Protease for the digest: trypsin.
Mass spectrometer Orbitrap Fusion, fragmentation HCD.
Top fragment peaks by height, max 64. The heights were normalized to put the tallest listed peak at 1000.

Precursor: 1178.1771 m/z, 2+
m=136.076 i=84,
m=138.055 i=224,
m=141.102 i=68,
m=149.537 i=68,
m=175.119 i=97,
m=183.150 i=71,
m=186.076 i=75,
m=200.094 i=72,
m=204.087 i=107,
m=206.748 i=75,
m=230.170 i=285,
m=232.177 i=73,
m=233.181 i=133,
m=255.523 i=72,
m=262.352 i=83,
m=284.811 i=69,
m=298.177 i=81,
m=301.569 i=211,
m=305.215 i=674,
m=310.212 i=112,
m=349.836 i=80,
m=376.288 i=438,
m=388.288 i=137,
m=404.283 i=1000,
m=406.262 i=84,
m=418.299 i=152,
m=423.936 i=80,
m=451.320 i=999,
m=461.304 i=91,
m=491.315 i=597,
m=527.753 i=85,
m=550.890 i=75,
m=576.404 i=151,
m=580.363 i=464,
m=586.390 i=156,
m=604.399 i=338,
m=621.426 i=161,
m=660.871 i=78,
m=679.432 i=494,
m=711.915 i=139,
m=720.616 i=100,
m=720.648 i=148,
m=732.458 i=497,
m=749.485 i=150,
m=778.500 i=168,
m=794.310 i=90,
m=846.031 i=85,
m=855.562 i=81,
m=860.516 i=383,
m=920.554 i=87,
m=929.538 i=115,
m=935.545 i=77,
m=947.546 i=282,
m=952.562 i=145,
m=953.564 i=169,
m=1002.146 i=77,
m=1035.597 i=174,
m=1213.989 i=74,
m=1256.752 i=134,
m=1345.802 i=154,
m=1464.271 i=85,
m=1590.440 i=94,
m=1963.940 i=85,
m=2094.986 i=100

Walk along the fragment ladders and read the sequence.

Precursor (2+) at m/z 1178.1771: neutral mass 2354.340 Da.

Reading from the C-terminal end, the y series starts at water plus a proton (19.018):
y1 451.320: +432.302 = K(+304.21)
y2 580.363: +129.043 = E
y3 679.432: +99.069 = V
y4 778.500: +99.068 = V
y6 952.562: +174.062 = possibly S + S
Whole peptide (MH+) minus the last y ion: 1402.78 = a gap (residues unknown)

b ions read from the N-terminal end; the starting point is a proton (1.007):
b1 404.283: +403.276 = V with the terminal +304.21
b2 491.315: +87.032 = S
b3 604.399: +113.084 = L/I
b4 732.458: +128.059 = Q
b5 860.516: +128.058 = Q
b6 947.546: +87.030 = S
b(n) 1256.752: +309.206 = a gap (residues unknown)

Between the cleavages of b 1256.752 and y 952.562, by the precursor mass: 147.04 = M(+15.99)

Reading, N- to C-terminus: (tmtpro)-VSLQQS(309.206 Da)M(ox)(174.062 Da)VVEK(tmtpro) (unresolved stretches are given as masses). I and L are not distinguished.

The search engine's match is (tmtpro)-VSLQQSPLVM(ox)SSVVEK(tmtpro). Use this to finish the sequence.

309.206: PLV, 309.205 by calculation
174.062: SS, 174.064 by calculation
The peptide's calculated mass is 2354.338 Da.

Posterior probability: 0.99
Ion assignments: y1+ 451.320 | y2+ 580.363 | y3+ 679.432 | y4+ 778.500 | y6+ 952.562 | b1+ 404.283 | b2+ 491.315 | b3+ 604.399 | b4+ 732.458 | b5+ 860.516 | b6+ 947.546 | b9+ 1256.752 | y6-NH3+ 935.545 | y7-CH4SO+ 1035.597 | b3-H2O+ 586.390 | b6-H2O+ 929.538 | a1+ 376.288 | a3+ 576.404 | int. SPL 298.177 | int. PLV 310.212 | whole tag 305.215 | y6+ 13C 953.564